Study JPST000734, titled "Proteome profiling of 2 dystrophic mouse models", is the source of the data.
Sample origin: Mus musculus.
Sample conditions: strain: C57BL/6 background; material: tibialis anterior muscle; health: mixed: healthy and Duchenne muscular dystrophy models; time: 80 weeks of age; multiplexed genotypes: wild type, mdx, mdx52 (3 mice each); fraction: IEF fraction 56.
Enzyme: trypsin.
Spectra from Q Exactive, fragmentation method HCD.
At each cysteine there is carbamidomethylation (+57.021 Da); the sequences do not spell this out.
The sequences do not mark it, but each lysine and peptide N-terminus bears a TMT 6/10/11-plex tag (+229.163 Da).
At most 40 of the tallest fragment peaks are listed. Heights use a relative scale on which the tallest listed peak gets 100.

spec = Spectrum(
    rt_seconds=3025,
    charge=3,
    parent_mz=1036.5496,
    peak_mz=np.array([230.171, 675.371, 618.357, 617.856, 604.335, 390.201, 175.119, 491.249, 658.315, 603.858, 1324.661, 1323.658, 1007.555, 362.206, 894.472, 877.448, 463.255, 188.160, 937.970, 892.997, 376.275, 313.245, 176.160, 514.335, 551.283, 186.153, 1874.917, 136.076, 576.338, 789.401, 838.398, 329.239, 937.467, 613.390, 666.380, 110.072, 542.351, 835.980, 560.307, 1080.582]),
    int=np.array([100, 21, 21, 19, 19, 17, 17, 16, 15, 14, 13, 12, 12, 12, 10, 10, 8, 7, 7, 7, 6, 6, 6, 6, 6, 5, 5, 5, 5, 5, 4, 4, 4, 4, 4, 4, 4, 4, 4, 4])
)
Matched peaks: 136.076 -> imm. Y | 175.119 -> y1+ | 230.171 -> cleaved tag | 362.206 -> a1+ | 390.201 -> b1+ | 463.255 -> a2+ | 491.249 -> b2+ | 551.283 -> int PPLQD | 576.338 -> a3+ | 604.335 -> b3+ | 617.856 -> b6++ | 618.357 -> b6++ isotope | 666.380 -> b7++ | 675.371 -> b4+ | 877.448 -> b5+ | 892.997 -> b11++ | 894.472 -> y7+ | 937.467 -> y17++ | 937.970 -> y17++ isotope | 1007.555 -> y8+ | 1323.658 -> y12+ | 1324.661 -> y12+ isotope
Match: CTLAW[Oxidation]KPPLQDGGSDITNYIVER [high]
PTMs: oxidation on W5 | Elemental formula: C132[13C]8H221N33[15N]2O42S | Theoretical neutral mass: 3106.6163 Da | Precursor mass error: +3.4 ppm | Explained intensity: 76% | Backbone bonds with an ion: 11 of 22 | Source protein: Titin (Ttn, A2ASS6) | Species: Mus musculus | Measured neutral mass: 3106.627 Da | Residues the ladder does not order: P8-D11, G12-D15, T17-E22